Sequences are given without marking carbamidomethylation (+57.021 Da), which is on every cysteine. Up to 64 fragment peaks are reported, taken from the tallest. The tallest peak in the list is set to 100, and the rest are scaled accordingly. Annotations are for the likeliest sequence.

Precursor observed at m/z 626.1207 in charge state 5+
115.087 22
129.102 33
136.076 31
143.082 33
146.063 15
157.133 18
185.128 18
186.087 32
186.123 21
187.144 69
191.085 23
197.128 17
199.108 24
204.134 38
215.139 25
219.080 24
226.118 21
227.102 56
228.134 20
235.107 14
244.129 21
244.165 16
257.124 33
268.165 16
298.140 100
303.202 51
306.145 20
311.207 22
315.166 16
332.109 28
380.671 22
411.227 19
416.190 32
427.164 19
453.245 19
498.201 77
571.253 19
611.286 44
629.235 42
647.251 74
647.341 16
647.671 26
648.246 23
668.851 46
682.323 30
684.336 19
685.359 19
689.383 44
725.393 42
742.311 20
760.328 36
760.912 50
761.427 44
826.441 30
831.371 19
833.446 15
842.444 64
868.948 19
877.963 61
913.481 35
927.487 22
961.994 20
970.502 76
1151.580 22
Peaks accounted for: internal PEA 298.14; y19++ 970.50; b6 647.25; internal TI-CO 187.14; y16++ 842.44; y17++ 877.96; internal PE 227.10; y3 303.20; y15++ 760.91; y13++ 668.85; y7 689.38; y14++ 725.39; y2 204.13; y18++ 913.48; internal AA 143.08; y1-H2O 129.10; internal NAA 257.12; internal NA 186.09; Y immonium 136.08; y8 826.44; b3-H2O 332.11; y19+++ isotope 647.67; internal TI 215.14; internal PE-CO 199.11; b2 219.08; a2 191.09; internal AA-CO 115.09; y11 1151.58; y9 927.49; internal AAT 244.13; internal AAT-H2O 226.12; y2-H2O 186.12; y19-NH3++ 961.99; internal AAY 306.15; internal IN 228.13; b8 831.37; y17-H2O++ 868.95; internal PEAL 411.23; internal AL-CO 157.13; internal AL 185.13; internal TI-H2O 197.13; y19+++ 647.34; internal AAAT 315.17; y16-H2O++ 833.45; internal AY 235.11
Best hit: MSMPEALAAATINAAYALGKSHTHGSLEVGK
ID confidence: 99%
Theoretical neutral mass: 3125.5638 Da
Share of listed intensity explained: 74%
Bond coverage: 16 of 30
Taxon: Homo sapiens

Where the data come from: Sample species: Homo sapiens. Digestion: trypsin. The technique used to fragment the peptides was HCD.